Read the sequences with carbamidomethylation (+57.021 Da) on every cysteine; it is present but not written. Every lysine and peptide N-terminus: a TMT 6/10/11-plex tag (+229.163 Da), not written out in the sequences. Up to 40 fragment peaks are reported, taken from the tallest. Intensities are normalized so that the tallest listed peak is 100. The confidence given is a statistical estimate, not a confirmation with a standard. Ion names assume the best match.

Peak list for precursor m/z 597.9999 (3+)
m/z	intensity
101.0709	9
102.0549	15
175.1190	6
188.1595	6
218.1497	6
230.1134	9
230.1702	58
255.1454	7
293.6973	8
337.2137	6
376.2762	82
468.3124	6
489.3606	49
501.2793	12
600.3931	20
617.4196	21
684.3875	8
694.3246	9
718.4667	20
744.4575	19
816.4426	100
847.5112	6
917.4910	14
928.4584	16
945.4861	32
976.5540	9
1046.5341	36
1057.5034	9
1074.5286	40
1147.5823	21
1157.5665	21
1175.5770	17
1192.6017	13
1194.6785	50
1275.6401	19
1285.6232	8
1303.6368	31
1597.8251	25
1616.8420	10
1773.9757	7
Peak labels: 376.2762 (y(1) +K); 489.3606 (y(2) +I); 617.4196 (y(3) +Q); 718.4667 (y(4) +T); 847.5112 (y(5) +E); 976.5540 (y(6) +E); 816.4426 (b(5)); 945.4861 (b(6) +E); 1074.5286 (b(7) +E); 1175.5770 (b(8) +T); 1303.6368 (b(9) +Q); 600.3931 (y(3)-NH3); 468.3124 (b(2)-NH3); 684.3875 (b(4)-NH3); 928.4584 (b(6)-NH3); 1057.5034 (b(7)-NH3); 1157.5665 (b(8)-H2O); 1285.6232 (b(9)-H2O); 917.4910 (a(6)); 1046.5341 (a(7)); 1147.5823 (a(8)); 1275.6401 (a(9)); 230.1134 (internal-TQ); 101.0709 (Q immonium); 102.0549 (E immonium); 230.1702 (whole tag)
Possible sequences:
1. VRESDEETQIK | 99%
Elemental formula: C70[13C]8H132N18[15N]2O27
Theoretical neutral mass: 1790.9780 Da
Precursor mass error: -0.1 ppm
Intensity explained: 78%
Protein match: Apolipoprotein B-100 (APOB, P04114)
Position in protein: 4045-4055
Organism: Homo sapiens
Measured neutral mass: 1790.978 Da

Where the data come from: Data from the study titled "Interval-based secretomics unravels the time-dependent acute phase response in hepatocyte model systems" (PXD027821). The sample analysed here came from Homo sapiens. The sample: material: secretome (cell culture supernatant). Enzymatic digestion was performed using trypsin. MS instrument: Q Exactive.